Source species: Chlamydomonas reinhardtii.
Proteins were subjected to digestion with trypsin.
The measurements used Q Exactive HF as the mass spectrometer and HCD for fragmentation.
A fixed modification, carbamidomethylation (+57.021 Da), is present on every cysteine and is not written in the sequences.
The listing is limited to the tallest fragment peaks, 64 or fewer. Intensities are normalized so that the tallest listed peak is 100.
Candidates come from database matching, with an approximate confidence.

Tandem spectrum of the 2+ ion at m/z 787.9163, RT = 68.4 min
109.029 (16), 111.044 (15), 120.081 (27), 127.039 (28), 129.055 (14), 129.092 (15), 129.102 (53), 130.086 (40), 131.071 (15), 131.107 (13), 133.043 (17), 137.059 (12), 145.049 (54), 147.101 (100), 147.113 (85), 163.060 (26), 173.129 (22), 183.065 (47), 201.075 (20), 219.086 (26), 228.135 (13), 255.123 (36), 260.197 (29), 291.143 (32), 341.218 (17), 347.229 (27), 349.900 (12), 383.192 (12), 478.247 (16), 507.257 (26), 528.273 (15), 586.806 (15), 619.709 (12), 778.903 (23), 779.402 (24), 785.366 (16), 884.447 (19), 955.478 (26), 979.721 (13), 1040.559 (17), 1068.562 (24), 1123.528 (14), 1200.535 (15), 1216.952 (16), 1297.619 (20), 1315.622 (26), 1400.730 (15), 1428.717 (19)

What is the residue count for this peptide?
13 residues.

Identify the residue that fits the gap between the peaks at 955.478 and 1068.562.
Between the peaks lies a gap of 113.084, matching leucine or isoleucine (L/I), for which the residue mass is 113.084.

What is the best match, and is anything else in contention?
ERLEQEVALCSIK
Posterior probability: 99%
Runners-up: nothing close

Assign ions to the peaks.
y_1-H2O at 129.10 | y_1-NH3 at 130.09 | immonium C(cam) at 133.04 | y_1 at 147.11 | y_2 at 260.20 | y_3 at 347.23 | b_8(2+) at 478.25 | y_4 at 507.26 | b_4 at 528.27 | parent-H2O(2+) at 778.90 | parent-NH3(2+) at 779.40 | b_6 at 785.37 | b_7 at 884.45 | b_8 at 955.48 | b_9 at 1068.56 | b_11-H2O at 1297.62 | b_11 at 1315.62 | b_12 at 1428.72

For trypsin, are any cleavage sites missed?
The peptide has 1, after R2.

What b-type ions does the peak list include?
b4, b6, b7, b8, b9, b11 and b12.

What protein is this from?
AAA+ ATPase domain-containing protein (CHLRE_16g685450v5, A0A2K3CUR8), residues 3032 to 3044.

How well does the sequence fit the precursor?
Error in ppm: +3.0 (calculated m/z 787.9140).